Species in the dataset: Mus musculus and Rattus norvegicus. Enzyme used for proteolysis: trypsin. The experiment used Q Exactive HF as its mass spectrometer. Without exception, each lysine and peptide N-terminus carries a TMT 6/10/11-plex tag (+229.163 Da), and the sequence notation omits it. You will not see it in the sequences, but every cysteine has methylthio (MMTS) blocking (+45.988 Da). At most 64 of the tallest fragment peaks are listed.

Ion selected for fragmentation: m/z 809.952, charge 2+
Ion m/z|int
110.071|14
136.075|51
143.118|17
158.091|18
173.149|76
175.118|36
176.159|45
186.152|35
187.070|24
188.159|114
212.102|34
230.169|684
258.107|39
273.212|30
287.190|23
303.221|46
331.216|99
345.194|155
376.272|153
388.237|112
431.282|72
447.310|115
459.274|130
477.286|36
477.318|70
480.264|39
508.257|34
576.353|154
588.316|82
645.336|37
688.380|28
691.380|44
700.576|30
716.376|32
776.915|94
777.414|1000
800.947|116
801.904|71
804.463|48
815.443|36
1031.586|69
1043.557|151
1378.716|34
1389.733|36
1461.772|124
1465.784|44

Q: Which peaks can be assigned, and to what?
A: 376.27 -> y(1) +K; 447.31 -> y(2) +A; 576.35 -> y(3) +E; 691.38 -> y(4) +D; 804.46 -> y(5) +L; 1031.59 -> y(8) +GAV; 331.22 -> b(1) +T; 388.24 -> b(2) +G; 459.27 -> b(3) +A; 588.32 -> b(4) +E; 645.34 -> b(5) +G; 716.38 -> b(6) +A; 815.44 -> b(7) +V; 1043.56 -> b(9) +LD; 303.22 -> a(1); 431.28 -> a(3); 688.38 -> a(6); 800.95 -> prec-H2O++; 258.11 -> internal GAE; 230.17 -> tag ion

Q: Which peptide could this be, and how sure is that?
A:
1. TGAEGAVLDEAK, 0.99

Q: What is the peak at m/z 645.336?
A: The ion at m/z 645.336 is b(5), corresponding to the first 5 residues (TGAEG), charge 1+.

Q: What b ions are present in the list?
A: b1, b2, b3, b4, b5, b6, b7 and b9.

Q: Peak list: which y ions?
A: y1, y2, y3, y4, y5 and y8.

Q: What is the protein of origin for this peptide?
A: Kinesin-1 heavy chain (Kif5b, Q61768, Mus musculus), residues 241 to 252; it is shared, with other genes numbering 9.